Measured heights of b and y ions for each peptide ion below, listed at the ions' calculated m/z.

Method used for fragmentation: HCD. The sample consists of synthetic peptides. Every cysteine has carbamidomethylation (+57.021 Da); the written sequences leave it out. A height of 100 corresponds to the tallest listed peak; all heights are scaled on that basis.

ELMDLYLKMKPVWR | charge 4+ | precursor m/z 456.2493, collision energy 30
175.12 10 y1+
243.13 4 b2+
279.16 42 y4++
343.21 5 y5++
353.22 3 y8+++
361.20 17 y2+
374.17 1 b3+
407.57 20 y9+++
408.73 4 y6++
445.27 22 y10+++
460.27 14 y3+
472.78 42 y7++
483.61 48 y11+++
527.29 25 y12+++
529.32 56 y8++
557.32 98 y4+
610.85 100 y9++
667.39 44 y10++
685.41 19 y5+
724.91 75 y11++
790.43 3 y12++
816.45 31 y6+
944.55 13 y7+
1057.63 4 y8+

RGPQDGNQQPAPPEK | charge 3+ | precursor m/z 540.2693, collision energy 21
319.68 22 y6++
363.17 7 b7++
373.21 2 y3+
383.71 1 y7++
427.20 41 b8++
439.24 10 b4+
447.74 3 y8++
470.26 21 y4+
491.23 45 b9++
539.75 3 b10++
541.30 2 y5+
554.27 4 b5+
575.27 6 b11++
611.29 4 b6+
638.35 100 y6+
725.33 11 b7+
766.41 6 y7+
853.39 8 b8+
981.45 9 b9+

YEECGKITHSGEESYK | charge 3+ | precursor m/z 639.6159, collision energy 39
147.11 99 y1+
199.11 6 y3++
293.11 100 b2+
310.18 57 y2+
397.21 52 y3+
422.16 17 b3+
468.71 17 y8++
519.23 8 y9++
526.25 28 y4+
639.82 15 y11++
655.29 10 y5+
668.33 17 y12++
696.30 9 b12++
712.31 43 y6+
748.35 17 y13++
760.82 5 b13++
799.35 96 y7+
812.87 6 y14++
877.39 7 y15++
936.41 52 y8+
1037.45 65 y9+
1150.54 31 y10+
1278.63 4 y11+
1335.65 12 y12+

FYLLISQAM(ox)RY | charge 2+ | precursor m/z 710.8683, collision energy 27
311.14 80 b2+
338.18 6 y2+
424.22 75 b3+
442.72 2 y7++
485.22 7 y3+
499.26 2 y8++
537.31 31 b4+
555.80 4 y9++
556.25 13 y4+
620.33 4 b10++
650.39 7 b5+
684.31 16 y5+
737.42 1 b6+
771.35 100 y6+
884.43 76 y7+
997.51 49 y8+
1110.60 31 y9+
1273.66 2 y10+

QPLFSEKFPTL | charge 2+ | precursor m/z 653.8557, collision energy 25
132.10 22 y1+
226.12 3 b2+
330.20 100 y3+
339.20 10 b3+
477.27 22 y4+
484.76 8 y8++
541.30 10 y9++
588.31 14 b10++
589.83 11 y10++
605.37 20 y5+
734.41 27 y6+
821.44 89 y7+
830.44 4 b7+
968.51 33 y8+
977.51 8 b8+
1081.59 14 y9+

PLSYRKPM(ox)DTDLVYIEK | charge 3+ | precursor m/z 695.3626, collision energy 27
147.11 40 y1+
211.14 30 b2+
276.16 30 y2+
389.24 10 y3+
552.30 20 y4+
552.78 10 b9++
660.82 20 b11++
717.36 20 b12++
766.89 50 b13++
848.42 60 b14++
904.97 20 b15++
937.47 100 y15++
969.49 10 b16++
994.01 30 y16++

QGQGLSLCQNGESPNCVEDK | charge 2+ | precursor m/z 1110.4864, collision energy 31
147.11 14 y1+
186.09 13 b2+
262.14 37 y2+
314.15 15 b3+
371.17 9 b4+
391.18 38 y3+
484.25 10 b5+
490.25 24 y4+
650.28 30 y5+
684.37 5 b7+
764.32 10 y6+
861.38 100 y7+
948.41 67 y8+
1077.45 9 y9+
1134.47 39 y10+
1248.52 29 y11+
1272.56 3 b12+
1376.57 11 y12+
1536.61 35 y13+
1649.69 12 y14+
1736.72 22 y15+
1906.83 4 y17+

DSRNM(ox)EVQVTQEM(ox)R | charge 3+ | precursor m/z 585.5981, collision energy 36
175.12 10 y1+
203.07 2 b2+
310.63 17 b5++
322.15 12 y2+
340.66 3 y5++
359.17 7 b3+
375.15 26 b6++
424.68 6 b7++
451.20 13 y3+
473.21 11 b4+
488.71 3 b8++
579.26 23 y4+
620.25 23 b5+
680.30 58 y5+
749.29 100 b6+
779.37 33 y6+
848.36 39 b7+
907.43 22 y7+
976.42 30 b8+
1006.50 2 y8+